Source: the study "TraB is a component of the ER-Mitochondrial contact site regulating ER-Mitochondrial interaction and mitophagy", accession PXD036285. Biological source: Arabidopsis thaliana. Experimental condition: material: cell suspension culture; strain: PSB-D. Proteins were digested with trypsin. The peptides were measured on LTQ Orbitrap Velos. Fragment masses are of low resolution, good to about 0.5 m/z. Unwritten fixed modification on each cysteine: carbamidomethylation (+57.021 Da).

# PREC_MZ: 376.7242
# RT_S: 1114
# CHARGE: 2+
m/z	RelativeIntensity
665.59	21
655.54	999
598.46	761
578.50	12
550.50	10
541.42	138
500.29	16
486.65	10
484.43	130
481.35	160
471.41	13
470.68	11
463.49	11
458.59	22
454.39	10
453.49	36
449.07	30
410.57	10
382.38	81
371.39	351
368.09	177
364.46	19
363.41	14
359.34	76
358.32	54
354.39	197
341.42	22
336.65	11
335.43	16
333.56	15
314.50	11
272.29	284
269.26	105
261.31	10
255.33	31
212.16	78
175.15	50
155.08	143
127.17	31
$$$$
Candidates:
1) VANPVPR [very weak, 35%]
2) PSPAKPR [very weak, 15%]
More than one sequence is compatible with the scan.
Neutral mass: 751.434 Da
Ions assigned under the best match: y1 = 175.15, y2-NH3 = 255.33, y2 = 272.29, y3-NH3 or a4 = 354.39, precursor-H2O++ = 368.09, y3 = 371.39, b4 = 382.38, a5 = 453.49, b5 = 481.35